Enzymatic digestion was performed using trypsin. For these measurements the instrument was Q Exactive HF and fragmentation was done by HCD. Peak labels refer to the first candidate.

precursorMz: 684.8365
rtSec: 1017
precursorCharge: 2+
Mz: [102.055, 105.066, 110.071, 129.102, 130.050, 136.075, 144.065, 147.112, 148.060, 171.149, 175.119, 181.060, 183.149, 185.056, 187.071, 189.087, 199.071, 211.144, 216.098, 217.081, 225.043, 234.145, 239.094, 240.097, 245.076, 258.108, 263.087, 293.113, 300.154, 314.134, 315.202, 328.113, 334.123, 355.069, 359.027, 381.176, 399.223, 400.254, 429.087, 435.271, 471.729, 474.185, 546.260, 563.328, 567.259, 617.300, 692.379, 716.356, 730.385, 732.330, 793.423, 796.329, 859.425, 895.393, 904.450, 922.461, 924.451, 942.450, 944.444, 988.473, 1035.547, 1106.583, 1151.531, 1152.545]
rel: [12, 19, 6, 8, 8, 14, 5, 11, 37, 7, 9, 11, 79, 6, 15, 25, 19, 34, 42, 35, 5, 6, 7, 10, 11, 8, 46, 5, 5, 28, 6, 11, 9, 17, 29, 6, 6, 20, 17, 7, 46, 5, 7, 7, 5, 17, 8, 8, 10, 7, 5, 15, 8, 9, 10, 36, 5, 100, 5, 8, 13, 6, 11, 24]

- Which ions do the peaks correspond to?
  y1 +E at 148.060, y2 +D at 263.087, y3 +A at 334.123, b4 at 435.271, b5 +Q at 563.328, b7 +ET at 793.423, b8 +E at 922.461, b9 +I at 1035.547, b10 +A at 1106.583, y1-18 at 130.050, y2-18 at 245.076, b8-18 at 904.450, a2 at 171.149, internal IAD at 300.154, immonium E at 102.055, immonium H at 110.071

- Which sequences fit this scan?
  #1 VVVHQETEIADE (confidence 99%)

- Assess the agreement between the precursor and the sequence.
  Expected m/z 684.8357; deviation +1.1 ppm.

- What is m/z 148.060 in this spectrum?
  The peak at m/z 148.060 is the ion y1, which here means the last residue (E), charge 1+.

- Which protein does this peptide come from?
  Protein 4.1 (EPB41, P11171), residues 853 to 864.